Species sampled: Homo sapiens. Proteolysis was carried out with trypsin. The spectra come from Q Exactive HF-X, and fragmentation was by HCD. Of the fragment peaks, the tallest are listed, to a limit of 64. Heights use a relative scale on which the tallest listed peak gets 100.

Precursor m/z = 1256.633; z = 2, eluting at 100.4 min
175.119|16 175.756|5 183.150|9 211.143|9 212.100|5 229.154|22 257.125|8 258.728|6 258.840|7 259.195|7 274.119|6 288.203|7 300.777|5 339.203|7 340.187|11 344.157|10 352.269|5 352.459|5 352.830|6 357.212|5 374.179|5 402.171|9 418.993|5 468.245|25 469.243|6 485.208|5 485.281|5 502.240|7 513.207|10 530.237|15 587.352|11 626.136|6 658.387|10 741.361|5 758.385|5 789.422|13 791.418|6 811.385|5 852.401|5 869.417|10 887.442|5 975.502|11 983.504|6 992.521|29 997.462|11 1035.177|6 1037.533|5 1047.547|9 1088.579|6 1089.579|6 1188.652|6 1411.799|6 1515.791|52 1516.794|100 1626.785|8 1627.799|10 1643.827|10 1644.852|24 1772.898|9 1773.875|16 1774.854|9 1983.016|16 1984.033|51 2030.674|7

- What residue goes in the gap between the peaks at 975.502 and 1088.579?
  The residue mass of leucine or isoleucine (L/I) is 113.084, which matches the gap of 113.077.

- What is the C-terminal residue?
  R, that is, arginine.

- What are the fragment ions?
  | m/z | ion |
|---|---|
| 175.119 | y(1) |
| 257.125 | int GAQ |
| 274.119 | b(2) |
| 288.203 | y(2) |
| 339.203 | int QPL |
| 340.187 | int PLE |
| 344.157 | int SGAQ |
| 357.212 | int GSVL |
| 374.179 | a(4) |
| 402.171 | b(4) |
| 468.245 | int QPLE |
| 502.240 | a(5) |
| 513.207 | b(5)-NH3 |
| 530.237 | b(5) |
| 587.352 | y(5) |
| 658.387 | y(6) |
| 789.422 | y(7) |
| 852.401 | b(8)-NH3 |
| 869.417 | b(8) |
| 975.502 | y(8) |
| 983.504 | y(18)-NH3 2+ |
| 997.462 | b(9) |
| 1047.547 | y(19)-NH3 2+ |
| 1088.579 | y(9) |
| 1089.579 | y(9) isotope |
| 1515.791 | y(14) |
| 1643.827 | y(15) |
| 1772.898 | y(16) |
| 1983.016 | y(18) |

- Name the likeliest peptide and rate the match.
  WSGAQPLEQPSGSVLWMAAEVIR - very high

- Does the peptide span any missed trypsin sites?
  The peptide contains none.

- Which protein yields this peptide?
  Serine/threonine-protein kinase A-Raf (ARAF, P10398), residues 457 to 479.

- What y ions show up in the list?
  y1, y2, y5, y6, y7, y8, y9, y14, y15, y16 and y18.